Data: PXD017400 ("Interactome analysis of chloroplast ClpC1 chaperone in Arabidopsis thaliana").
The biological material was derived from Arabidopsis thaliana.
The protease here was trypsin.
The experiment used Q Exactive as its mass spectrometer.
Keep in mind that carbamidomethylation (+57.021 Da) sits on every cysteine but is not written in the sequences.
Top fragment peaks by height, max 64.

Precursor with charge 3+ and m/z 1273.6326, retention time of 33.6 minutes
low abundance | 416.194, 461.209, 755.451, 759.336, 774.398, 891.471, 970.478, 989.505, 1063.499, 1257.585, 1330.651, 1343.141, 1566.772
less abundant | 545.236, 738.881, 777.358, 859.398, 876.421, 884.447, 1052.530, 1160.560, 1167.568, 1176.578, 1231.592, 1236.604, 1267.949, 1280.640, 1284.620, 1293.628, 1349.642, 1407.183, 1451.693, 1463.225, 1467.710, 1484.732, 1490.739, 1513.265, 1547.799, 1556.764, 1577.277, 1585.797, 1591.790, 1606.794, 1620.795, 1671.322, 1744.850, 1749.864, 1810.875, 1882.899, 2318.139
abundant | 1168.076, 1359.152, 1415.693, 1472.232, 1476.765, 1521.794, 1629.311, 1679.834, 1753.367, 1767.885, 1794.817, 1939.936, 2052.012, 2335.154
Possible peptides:
  GAANFTSQVIIMNHPGQIGN(+0.98)GYAPVLDCHTSHIAVK	0.99
Modifications: deamidation on N20 | Calculated monoisotopic mass: 3817.8668 Da | Matched intensity: 84% | Bonds covered: 19 of 35 | Observed mass: 3817.876 Da | Order not fixed by the main ion series: G1-N4, P15-I18, G21-Y22, P24-V25, C28-K36
Interpreted peaks:
- 1052.530: y9
- 1167.568: y10
- 1280.640: y11
- 1476.765: y13
- 738.881: y13++
- 1547.799: y14
- 774.398: y14++
- 1767.885: y16
- 884.447: y16++
- 1882.899: y17
- 1939.936: y18
- 970.478: y18++
- 2335.154: y22
- 1168.076: y22++
- 1236.604: y23++
- 1293.628: y24++
- 1359.152: y25++
- 1415.693: y26++
- 1472.232: y27++
- 1585.797: y29++
- 1629.311: y30++
- 1679.834: y31++
- 1753.367: y32++
- 461.209: b5
- 777.358: b8
- 876.421: b9
- 989.505: b10
- 1484.732: b14
- 2052.012: b20
- 2318.139: y22-NH3
- 1284.620: y24-H2O++
- 1407.183: y26-NH3++
- 1463.225: y27-H2O++
- 1513.265: y28-NH3++
- 1577.277: y29-NH3++
- 1671.322: y31-NH3++
- 1744.850: y32-NH3++
- 545.236: b6-NH3
- 759.336: b8-H2O
- 859.398: b9-NH3
- 1330.651: b13-NH3
- 1467.710: b14-NH3
- 1620.795: b16-H2O
- 1267.949: parent-NH3+++